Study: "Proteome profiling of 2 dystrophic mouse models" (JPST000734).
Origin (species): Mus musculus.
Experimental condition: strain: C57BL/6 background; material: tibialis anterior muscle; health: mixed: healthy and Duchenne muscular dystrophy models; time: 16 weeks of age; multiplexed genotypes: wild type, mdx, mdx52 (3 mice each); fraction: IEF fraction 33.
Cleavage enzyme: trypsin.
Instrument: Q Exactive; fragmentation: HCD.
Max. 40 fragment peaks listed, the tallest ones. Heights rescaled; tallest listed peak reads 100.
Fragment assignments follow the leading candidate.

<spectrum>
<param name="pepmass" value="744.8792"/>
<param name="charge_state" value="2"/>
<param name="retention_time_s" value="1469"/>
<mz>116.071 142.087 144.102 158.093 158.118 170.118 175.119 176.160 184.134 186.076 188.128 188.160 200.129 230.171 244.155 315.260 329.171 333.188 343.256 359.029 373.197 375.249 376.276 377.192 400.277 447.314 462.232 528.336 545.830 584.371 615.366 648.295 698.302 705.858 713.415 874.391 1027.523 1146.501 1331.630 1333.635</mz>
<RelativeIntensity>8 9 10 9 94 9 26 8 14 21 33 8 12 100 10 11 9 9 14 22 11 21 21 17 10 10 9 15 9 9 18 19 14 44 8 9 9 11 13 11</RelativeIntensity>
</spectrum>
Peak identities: {"y1 +R": 175.12, "y3 +AS": 333.19, "y4 +E": 462.23, "y6 +GE": 648.30, "y8 +PE": 874.39, "y11 +GQS": 1146.50, "b1 +[TMT6plex]-L": 343.26, "b2 +G": 400.28, "b3 +Q": 528.34, "b4 +S": 615.37, "b8": 1027.52, "y1-NH3": 158.09, "a1": 315.26, "tag ion": 230.17}
Possible peptides:
1. [TMT6plex]-LGQSPEGEEASR, secure, 99%
Modified residues: a TMT 6/10/11-plex tag on the N-terminus
Explained intensity: 37%
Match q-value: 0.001
Measured neutral mass: 1487.744 Da
Residues the ladder does not order: P5-E6, G7-E8, A10-S11